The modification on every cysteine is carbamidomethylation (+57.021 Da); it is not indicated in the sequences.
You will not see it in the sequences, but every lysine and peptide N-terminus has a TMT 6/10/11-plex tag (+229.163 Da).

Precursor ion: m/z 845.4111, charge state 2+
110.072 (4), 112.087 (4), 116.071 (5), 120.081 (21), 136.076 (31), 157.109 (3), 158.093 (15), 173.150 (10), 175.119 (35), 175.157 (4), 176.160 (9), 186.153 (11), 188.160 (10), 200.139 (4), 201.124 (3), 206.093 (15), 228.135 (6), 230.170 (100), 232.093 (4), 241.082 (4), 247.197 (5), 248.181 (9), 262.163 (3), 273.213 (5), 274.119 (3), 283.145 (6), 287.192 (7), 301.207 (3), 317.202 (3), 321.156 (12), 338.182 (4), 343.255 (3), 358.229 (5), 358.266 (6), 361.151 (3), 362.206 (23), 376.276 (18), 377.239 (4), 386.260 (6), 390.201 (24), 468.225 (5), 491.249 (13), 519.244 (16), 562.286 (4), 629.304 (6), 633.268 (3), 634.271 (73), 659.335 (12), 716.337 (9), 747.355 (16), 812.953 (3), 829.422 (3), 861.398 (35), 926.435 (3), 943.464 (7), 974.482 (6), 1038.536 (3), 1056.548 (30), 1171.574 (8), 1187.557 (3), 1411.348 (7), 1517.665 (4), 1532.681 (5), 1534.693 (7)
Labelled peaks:
| m/z | ion |
|---|---|
| 175.119 | y1 |
| 338.182 | y2 |
| 629.304 | y5 |
| 716.337 | y6 |
| 829.422 | y7 |
| 943.464 | y8 |
| 1056.548 | y9 |
| 1171.574 | y10 |
| 390.201 | b1 |
| 519.244 | b2 |
| 634.271 | b3 |
| 747.355 | b4 |
| 861.398 | b5 |
| 974.482 | b6 |
| 157.109 | y1-H2O |
| 158.093 | y1-NH3 |
| 321.156 | y2-NH3 |
| 468.225 | y3-NH3 |
| 926.435 | y8-NH3 |
| 1038.536 | y9-H2O |
| 1187.557 | b9-H2O |
| 362.206 | a1 |
| 491.249 | a2 |
| 200.139 | int IN-CO |
| 201.124 | int IS |
| 228.135 | int IN |
| 232.093 | int SGS |
| 112.087 | immonium R-NH3 |
| 120.081 | immonium F |
| 136.076 | immonium Y |
| 230.170 | intact tag |
Best hit: CEDINISGSFYR
Confidence: 0.99
Next best: none in contention
Explained intensity: 72%
Bond coverage: 9 of 11
Order not shown by the fragments: G8-F10

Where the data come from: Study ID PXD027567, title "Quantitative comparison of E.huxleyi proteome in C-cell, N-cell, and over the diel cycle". Taxon: Emiliania huxleyi. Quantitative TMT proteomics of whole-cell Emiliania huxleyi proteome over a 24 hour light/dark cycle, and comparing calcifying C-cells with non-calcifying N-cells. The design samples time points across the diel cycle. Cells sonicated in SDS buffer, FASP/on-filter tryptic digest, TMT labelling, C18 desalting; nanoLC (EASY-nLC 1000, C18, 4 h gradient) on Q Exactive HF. Proteolysis was carried out with trypsin. Data were collected with HCD fragmentation on Q Exactive HF.